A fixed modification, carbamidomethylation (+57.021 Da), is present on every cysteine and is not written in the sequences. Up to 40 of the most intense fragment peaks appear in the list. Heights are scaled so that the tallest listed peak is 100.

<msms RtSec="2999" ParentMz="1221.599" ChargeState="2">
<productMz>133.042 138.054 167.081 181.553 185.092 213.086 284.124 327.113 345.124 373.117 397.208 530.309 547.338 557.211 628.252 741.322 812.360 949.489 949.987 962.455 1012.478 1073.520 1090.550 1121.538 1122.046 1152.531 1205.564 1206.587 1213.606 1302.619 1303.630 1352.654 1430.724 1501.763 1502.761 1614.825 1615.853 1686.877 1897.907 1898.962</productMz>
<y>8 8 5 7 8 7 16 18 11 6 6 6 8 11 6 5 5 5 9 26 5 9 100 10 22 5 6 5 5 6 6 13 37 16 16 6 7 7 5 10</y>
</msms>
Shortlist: {"LSPSCPDALAPKDPCTANPFRK": 0.90}
Theoretical neutral mass: 2441.1832 Da; Explained intensity: 74%; Backbone bonds with an ion: 8 of 21; Measured neutral mass: 2441.183 Da
Ions assigned: imm. C(cam) 133.04, SP-H2O internal 167.08, SP internal 185.09, PD internal 213.09, PDA internal 284.12, PSC-H2O internal 327.11, PSC internal 345.12, CPD internal 373.12, PDAL internal 397.21, y4-NH3 530.31, y4 547.34, y17²⁺ 949.49, y17²⁺ iso1 949.99, b10 1012.48, y9-NH3 1073.52, y9 1090.55, y20²⁺ 1121.54, y20²⁺ iso1 1122.05, y10 1205.56, b13 1352.65, y12 1430.72, y13 1501.76, y13 iso1 1502.76, y14 1614.83

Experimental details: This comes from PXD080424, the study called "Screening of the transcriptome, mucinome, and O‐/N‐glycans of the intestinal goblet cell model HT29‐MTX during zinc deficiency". Sample origin: Homo sapiens. The enzyme used for digestion was trypsin. MS/MS on Orbitrap Eclipse, fragmentation by HCD.